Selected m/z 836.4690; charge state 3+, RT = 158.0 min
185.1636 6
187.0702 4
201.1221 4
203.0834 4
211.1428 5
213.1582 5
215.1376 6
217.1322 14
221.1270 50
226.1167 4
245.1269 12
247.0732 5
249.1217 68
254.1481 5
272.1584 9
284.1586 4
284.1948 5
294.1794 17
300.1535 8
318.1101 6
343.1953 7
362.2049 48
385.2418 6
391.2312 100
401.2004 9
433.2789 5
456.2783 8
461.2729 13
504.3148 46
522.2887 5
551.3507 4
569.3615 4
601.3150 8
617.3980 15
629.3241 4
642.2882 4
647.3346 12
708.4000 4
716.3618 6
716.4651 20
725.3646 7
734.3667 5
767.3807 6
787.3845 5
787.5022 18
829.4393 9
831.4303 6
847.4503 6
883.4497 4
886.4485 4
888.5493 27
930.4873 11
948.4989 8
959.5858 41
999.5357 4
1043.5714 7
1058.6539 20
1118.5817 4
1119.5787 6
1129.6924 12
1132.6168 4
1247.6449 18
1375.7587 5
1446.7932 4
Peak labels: 185.16 LV-CO internal | 187.07 GE internal | 201.12 SI internal | 203.08 MA internal | 211.14 LP internal | 213.16 LV internal | 215.14 IT internal | 217.13 PF-CO internal | 221.13 a2 | 245.13 PF internal | 247.07 DM internal | 249.12 b2 | 254.15 VAT-H2O internal | 272.16 VAT internal | 284.19 AVL internal | 294.18 y2 | 300.15 LAD internal | 318.11 ADM internal | 343.20 AVAT internal | 362.20 b3 | 385.24 TAVL internal | 391.23 y3 | 401.20 TLAD internal | 433.28 a4 | 461.27 b4 | 504.31 y4 | 617.40 y5 | 629.32 b6-H2O | 647.33 b6 | 716.36 b7-H2O | 716.47 y6 | 734.37 b7 | 787.50 y7 | 829.44 b8-H2O | 847.45 b8 | 888.55 y8 | 930.49 b9-H2O | 948.50 b9 | 959.59 y9 | 1043.57 b10-H2O | 1058.65 y10 | 1129.69 y11 | 1132.62 b11 | 1247.64 b12 | 1375.76 y13 | 1446.79 y14
Best hit: TFLVGESITLADMAVATAVLLPFK
Estimated probability: 99%
Calculated mass: 2506.3757 Da; Explained intensity: 89%; Bond coverage: 20 of 23; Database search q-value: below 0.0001

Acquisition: The biological source of the sample is Sparus aurata. Sample details: material: skin mucus; treatment: repeated net-handling. Digestion of the proteins employed trypsin. Instrument: Q Exactive.